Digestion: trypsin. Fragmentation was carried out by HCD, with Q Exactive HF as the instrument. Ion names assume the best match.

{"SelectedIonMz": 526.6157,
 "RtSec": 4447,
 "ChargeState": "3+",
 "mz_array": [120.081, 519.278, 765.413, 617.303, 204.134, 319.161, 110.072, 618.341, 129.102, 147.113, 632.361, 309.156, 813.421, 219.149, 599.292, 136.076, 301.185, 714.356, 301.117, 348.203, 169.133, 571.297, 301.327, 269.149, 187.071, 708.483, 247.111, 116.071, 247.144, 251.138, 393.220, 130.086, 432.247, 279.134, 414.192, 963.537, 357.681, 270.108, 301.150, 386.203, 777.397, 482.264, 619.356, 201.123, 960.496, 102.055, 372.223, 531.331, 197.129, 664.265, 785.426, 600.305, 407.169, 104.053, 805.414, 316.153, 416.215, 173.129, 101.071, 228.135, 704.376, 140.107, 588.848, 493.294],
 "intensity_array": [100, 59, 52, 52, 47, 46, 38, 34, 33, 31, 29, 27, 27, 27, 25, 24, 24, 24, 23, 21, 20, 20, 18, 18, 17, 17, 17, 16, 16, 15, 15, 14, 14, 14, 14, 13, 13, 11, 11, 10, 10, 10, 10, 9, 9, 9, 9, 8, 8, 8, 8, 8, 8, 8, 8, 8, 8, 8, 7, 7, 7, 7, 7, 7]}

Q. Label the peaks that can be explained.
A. y1 147.113; y2 204.134; y3 319.161; y4 432.247; y5 519.278; y6 618.341; y7 765.413; b3 348.203; b6 617.303; b6 2+ 309.156; b7 714.356; b7 2+ 357.681; b8 813.421; b9 960.496; y1-H2O 129.102; y1-NH3 130.086; y3-H2O 301.150; y5-H2O 2+ 251.138; b6-H2O 599.292; a8 785.426; internal-PV-CO 169.133; internal-SL-CO 173.129; internal-PV 197.129; internal-SL 201.123; internal-VF-CO 219.149; internal-VF 247.144; internal-PGD 270.108; internal-HPGD 407.169; immonium H 110.072; immonium F 120.081

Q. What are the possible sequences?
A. PLHPGDPVFVSLDGK - secure, 99%

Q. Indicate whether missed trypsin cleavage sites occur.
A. No missed cleavages.

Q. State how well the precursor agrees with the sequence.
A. Calc. m/z 526.6156, error +0.2 ppm.

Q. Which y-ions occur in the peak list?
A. y1, y2, y3, y4, y5, y6 and y7.

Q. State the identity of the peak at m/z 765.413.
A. The peak at m/z 765.413 is assigned to y7, which represents the last 7 residues (FVSLDGK), charge 1+.